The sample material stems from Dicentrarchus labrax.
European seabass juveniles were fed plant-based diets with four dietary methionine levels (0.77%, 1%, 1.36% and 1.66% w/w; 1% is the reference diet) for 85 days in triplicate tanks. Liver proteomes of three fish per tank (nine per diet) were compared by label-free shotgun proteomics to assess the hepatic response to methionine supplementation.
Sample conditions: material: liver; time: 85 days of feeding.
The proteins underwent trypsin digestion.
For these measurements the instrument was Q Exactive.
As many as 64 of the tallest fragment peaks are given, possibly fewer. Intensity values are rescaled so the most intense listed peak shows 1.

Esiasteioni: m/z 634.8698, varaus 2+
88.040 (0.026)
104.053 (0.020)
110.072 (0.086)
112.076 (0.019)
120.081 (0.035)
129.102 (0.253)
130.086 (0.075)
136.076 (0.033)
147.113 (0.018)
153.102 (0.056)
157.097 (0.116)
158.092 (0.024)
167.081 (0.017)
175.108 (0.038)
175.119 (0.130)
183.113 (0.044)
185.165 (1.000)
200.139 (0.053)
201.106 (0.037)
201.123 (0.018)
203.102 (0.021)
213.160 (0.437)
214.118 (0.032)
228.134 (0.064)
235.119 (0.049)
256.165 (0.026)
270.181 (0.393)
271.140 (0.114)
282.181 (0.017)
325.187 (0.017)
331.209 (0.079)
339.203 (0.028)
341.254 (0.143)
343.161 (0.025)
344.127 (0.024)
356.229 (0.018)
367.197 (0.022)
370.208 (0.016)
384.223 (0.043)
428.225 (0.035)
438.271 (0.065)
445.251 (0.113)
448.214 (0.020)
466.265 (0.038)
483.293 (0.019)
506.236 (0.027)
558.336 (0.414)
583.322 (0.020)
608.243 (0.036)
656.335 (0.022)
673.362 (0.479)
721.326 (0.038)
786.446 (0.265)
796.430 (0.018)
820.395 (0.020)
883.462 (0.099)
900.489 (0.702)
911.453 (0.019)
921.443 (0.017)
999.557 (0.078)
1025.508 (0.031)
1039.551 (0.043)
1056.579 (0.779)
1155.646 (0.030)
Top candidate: LVGVNLDLNGVR
Est. probability: 99%
Modifications: none
Backbone bonds with an ion: 10 of 11
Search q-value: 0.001
Neutral mass: 1267.725 Da
Matched peaks:
| m/z | ion |
|---|---|
| 175.119 | y1 |
| 331.209 | y3 |
| 445.251 | y4 |
| 558.336 | y5 |
| 673.362 | y6 |
| 786.446 | y7 |
| 900.489 | y8 |
| 999.557 | y9 |
| 1056.579 | y10 |
| 1155.646 | y11 |
| 213.160 | b2 |
| 270.181 | b3 |
| 483.293 | b5 |
| 158.092 | y1-NH3 |
| 428.225 | y4-NH3 |
| 656.335 | y6-NH3 |
| 883.462 | y8-NH3 |
| 1039.551 | y10-NH3 |
| 466.265 | b5-NH3 |
| 185.165 | a2 |
| 129.102 | int VG-CO |
| 157.097 | int VG |
| 200.139 | int NL-CO |
| 214.118 | int VN |
| 228.134 | int NL |
| 256.165 | int VGV |
| 271.140 | int GVN |
| 343.161 | int NLD |
| 370.208 | int VGVN |
| 384.223 | int GVNL |
| 88.040 | Imm-D |